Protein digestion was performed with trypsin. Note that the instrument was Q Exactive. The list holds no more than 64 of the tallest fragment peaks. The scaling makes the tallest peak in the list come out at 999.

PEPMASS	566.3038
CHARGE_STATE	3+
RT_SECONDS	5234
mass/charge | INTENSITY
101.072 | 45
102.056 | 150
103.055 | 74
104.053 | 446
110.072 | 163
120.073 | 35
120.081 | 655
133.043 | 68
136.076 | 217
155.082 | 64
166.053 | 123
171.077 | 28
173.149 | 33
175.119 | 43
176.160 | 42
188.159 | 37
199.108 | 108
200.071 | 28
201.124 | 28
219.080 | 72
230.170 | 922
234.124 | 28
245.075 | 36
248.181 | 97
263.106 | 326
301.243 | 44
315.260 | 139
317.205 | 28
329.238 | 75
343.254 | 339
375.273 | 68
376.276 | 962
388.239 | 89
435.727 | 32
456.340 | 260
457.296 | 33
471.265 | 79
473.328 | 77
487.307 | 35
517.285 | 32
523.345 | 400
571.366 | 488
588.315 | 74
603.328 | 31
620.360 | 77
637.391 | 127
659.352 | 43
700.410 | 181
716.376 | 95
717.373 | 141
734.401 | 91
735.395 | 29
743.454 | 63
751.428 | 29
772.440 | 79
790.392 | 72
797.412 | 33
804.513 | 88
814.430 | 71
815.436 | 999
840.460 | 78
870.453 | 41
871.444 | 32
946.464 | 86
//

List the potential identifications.
- [+229.1629]-LLDEDMNNFK[+229.1629]	secure, 99%

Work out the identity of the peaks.
b5: 815.436
y1: 376.276
whole tag: 230.170
imm. F: 120.081
b3: 571.366
imm. M: 104.053
y2: 523.345
b1: 343.254
b2: 456.340
b4: 700.410
imm. E: 102.056
a1: 315.260
y3: 637.391
y4-NH3: 734.401
y3-NH3: 620.360
internal DE: 245.075
y4: 751.428